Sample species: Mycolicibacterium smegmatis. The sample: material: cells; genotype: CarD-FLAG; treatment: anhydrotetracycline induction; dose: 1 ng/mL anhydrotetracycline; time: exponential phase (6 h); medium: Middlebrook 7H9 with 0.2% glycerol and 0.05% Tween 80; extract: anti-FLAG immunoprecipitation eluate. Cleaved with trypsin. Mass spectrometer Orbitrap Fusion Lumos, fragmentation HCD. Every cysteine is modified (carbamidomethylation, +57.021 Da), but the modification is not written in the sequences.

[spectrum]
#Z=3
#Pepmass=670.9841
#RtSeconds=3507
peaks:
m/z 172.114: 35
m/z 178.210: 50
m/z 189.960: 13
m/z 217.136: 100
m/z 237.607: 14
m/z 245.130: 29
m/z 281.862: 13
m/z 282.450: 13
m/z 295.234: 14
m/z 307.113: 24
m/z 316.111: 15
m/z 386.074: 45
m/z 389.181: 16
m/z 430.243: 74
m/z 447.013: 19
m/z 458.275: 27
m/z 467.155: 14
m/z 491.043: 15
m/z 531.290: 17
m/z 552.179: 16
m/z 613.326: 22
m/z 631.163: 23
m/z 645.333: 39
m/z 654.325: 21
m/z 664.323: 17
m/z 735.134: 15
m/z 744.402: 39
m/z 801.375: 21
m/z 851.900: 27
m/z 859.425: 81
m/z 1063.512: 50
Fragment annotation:
430.243	y3 +PWK
531.290	y4 +T
645.333	y5 +N
744.402	y6 +V
859.425	y7 +D
1063.512	y9 +GF
245.130	b2 +ML
801.375	b8
654.325	b7-H2O
217.136	a2
316.111	int(GEE)
467.155	int(M[Oxidation]GFD)
Suggested sequence: MLAGLGEEM[Oxidation]GFDVNTPWK (confidence 0.85); else none of these (confidence 0.15)
Modifications: oxidation on M9
Theoretical neutral mass: 2009.9227 Da
Error: +3.9 ppm
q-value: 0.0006
Source protein: UvrABC system protein A (uvrA, A0QYW4)
Protein positions: 327-344
Species: Mycolicibacterium smegmatis
Order not fixed by the main ion series: M1-L2, A3-E8, G10-F11, P16-K18